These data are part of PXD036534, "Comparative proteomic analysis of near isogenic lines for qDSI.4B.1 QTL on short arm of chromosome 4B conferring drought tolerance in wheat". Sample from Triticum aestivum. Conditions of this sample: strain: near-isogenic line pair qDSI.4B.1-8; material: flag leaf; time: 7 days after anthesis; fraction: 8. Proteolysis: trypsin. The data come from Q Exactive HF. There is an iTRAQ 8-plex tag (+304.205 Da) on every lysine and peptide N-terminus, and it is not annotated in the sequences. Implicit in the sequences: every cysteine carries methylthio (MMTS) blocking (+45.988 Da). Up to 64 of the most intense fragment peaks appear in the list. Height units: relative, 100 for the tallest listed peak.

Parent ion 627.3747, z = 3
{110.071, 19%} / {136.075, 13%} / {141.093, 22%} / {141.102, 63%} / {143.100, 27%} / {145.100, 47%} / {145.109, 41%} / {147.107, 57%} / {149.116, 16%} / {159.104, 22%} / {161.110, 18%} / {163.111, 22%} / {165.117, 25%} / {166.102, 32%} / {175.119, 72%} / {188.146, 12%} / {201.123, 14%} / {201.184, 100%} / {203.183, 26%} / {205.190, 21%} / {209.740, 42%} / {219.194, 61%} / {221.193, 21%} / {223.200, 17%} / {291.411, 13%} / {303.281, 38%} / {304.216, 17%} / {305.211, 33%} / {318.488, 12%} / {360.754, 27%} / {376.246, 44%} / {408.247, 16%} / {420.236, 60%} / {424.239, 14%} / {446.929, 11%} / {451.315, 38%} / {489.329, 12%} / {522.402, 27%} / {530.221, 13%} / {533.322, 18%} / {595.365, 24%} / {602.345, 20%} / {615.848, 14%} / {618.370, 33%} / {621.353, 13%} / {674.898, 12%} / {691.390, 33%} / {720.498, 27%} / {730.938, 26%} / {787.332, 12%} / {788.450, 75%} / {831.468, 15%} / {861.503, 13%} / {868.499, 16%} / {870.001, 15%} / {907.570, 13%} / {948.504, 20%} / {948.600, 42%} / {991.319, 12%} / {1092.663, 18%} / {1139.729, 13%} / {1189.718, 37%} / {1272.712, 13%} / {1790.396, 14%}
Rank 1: DLSAPASVDLKR (0.99)
Elemental formula: C68[13C]14H142N22[15N]2O25; Calculated monoisotopic mass: 1879.0988 Da; Mass error: +1.8 ppm; Share of listed intensity explained: 28%; Bonds covered: 7 of 11; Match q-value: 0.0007; Observed mass: 1879.102 Da
Peak identities: 788.450 [b5], 175.119 [y1], 420.236 [b1], 1189.718 [y8], 691.390 [b4], 305.211 [cleaved tag], 360.754 [y3++], 720.498 [y3], 730.938 [y11++], 595.365 [y8++], 602.345 [b3-H2O], 533.322 [b2], 1092.663 [y7], 304.216 [y2++]